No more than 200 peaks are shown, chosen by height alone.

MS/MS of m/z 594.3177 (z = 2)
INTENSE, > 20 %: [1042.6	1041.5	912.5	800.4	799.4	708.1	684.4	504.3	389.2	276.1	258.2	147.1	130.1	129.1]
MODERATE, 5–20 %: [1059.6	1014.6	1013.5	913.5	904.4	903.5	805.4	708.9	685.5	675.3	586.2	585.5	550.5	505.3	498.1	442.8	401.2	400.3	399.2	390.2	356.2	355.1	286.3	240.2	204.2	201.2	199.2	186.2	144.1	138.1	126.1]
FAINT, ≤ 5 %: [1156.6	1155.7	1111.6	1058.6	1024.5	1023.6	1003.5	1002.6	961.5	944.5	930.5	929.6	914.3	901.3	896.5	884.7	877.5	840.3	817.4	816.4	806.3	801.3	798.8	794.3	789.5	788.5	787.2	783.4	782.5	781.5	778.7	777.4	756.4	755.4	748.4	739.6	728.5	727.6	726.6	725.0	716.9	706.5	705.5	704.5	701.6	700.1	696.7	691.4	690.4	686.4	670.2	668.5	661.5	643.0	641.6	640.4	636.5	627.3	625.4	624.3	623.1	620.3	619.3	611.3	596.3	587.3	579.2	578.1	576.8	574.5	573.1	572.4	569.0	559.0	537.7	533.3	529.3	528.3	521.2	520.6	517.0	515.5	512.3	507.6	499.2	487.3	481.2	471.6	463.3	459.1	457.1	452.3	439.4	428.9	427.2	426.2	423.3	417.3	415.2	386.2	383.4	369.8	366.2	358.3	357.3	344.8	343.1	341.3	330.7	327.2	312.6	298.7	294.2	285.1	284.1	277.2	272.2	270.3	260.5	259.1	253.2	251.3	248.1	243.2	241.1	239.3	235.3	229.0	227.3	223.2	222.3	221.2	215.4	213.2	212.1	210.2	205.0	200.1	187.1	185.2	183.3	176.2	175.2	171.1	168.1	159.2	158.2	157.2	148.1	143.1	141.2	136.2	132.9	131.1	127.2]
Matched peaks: 129.1 = y_1-H2O | 147.1 = y_1 | 199.2 = a_2 | 258.2 = y_2-H2O | 276.1 = y_2 | 366.2 = b_3-NH3 | 383.4 = b_3 | 389.2 = y_3 | 390.2 = y_3 isotope | 400.3 = b_7^2 | 504.3 = y_4 | 505.3 = y_4 isotope | 585.5 = parent-H2O^2 | 619.3 = y_5 | 684.4 = b_6 | 685.5 = b_6 isotope | 799.4 = b_7 | 800.4 = b_7 isotope | 805.4 = y_7 | 806.3 = y_7 isotope | 912.5 = b_8 | 913.5 = b_8 isotope | 961.5 = y_8 | 1013.5 = a_9 | 1041.5 = b_9 | 1042.6 = b_9 isotope
Likeliest peptide: LLRDADDLQ[Deamidated]K
Estimated confidence: 99%
PTMs: deamidation on Q9 | Monoisotopic mass: 1186.6194 Da | Backbone bonds with an ion: 7 of 9 | From protein: Apolipoprotein E (APOE, P02649) | Residues: 166-175 | Observed mass: 1186.621 Da | Order not shown by the fragments: D4-A5

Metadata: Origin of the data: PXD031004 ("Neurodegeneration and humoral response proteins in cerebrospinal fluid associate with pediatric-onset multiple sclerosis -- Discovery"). The biological material was derived from Homo sapiens. Sample conditions: material: cerebrospinal fluid; time: first demyelinating attack. The proteins underwent trypsin digestion. These spectra were measured on Orbitrap Fusion. Low-resolution MS/MS; allow 0.5 m/z on fragment masses.